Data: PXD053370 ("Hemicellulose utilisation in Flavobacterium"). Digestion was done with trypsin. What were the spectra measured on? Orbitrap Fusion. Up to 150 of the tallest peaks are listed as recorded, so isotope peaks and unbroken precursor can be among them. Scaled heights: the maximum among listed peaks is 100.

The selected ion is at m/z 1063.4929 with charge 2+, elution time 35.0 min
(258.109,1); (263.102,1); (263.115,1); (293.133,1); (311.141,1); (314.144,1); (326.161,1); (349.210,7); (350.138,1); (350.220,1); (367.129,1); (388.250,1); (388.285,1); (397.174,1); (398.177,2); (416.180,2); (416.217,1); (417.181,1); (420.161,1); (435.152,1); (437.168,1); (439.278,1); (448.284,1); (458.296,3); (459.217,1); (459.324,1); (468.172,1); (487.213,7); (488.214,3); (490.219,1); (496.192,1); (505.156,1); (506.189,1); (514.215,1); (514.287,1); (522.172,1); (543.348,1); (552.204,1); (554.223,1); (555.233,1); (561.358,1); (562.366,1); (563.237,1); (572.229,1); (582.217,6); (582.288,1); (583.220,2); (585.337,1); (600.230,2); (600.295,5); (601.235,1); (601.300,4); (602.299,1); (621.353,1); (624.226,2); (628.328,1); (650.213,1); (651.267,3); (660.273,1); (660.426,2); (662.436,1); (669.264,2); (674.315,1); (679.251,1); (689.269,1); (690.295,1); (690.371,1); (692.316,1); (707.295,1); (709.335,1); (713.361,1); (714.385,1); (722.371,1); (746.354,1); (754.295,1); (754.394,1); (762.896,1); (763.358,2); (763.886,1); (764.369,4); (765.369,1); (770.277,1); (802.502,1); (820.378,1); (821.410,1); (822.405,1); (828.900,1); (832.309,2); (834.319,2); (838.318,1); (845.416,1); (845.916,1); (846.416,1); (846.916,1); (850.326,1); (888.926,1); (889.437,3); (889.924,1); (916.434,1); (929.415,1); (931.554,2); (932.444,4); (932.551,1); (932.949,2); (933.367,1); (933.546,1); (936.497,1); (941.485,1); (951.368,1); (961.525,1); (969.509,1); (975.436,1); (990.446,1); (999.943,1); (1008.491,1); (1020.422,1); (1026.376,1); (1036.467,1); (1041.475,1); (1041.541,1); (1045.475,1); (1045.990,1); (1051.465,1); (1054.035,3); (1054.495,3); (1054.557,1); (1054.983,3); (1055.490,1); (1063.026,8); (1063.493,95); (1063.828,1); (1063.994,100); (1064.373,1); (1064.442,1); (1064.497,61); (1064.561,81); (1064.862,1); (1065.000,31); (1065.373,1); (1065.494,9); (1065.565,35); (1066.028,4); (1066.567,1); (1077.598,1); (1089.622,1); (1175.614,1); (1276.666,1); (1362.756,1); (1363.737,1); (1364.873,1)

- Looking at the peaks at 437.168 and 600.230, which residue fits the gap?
  The gap equals 163.062 and corresponds to tyrosine (Y), which has a residue mass of 163.063.

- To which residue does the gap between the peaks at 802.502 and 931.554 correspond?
  The step is 129.052; glutamate (E) has residue mass 129.043 and matches it.

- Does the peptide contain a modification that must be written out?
  No.

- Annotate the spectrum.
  [(388.285, "y3"), (459.324, "y4"), (802.502, "y7"), (931.554, "y8"), (1175.614, "y10"), (1276.666, "y11"), (763.886, "y13(2+)"), (845.416, "y14(2+)"), (888.926, "y15(2+)"), (932.444, "y16(2+)"), (263.102, "b2"), (350.138, "b3"), (437.168, "b4"), (600.230, "b5"), (850.326, "b7"), (951.368, "b8"), (990.446, "b17(2+)"), (582.217, "b5-18"), (669.264, "b6-18"), (832.309, "b7-18"), (933.367, "b8-18"), (1054.495, "prec-18(2+)"), (1054.983, "prec-17(2+)"), (1063.493, "prec(2+)"), (583.220, "b5-18 13C"), (601.235, "b5 13C"), (845.916, "y14(2+) 13C"), (846.416, "y14(2+) 13C2"), (846.916, "y14(2+) 13C3"), (932.551, "y8 13C"), (932.949, "y16(2+) 13C"), (1055.490, "prec-17(2+) 13C"), (1063.994, "prec(2+) 13C"), (1064.497, "prec(2+) 13C2"), (1065.000, "prec(2+) 13C3")]

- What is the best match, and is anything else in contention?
  #1 DFSSYSYTDEETLEALKK | very strong
Likely co-fragmented peptide: DAASAAIYGSQASNGVVLVTTK (2+), giving b3 258.109, y3 349.210, b5 416.180, b6 487.213, y5 561.358, b7 600.295, y6 660.426, b8 763.358, b9 820.378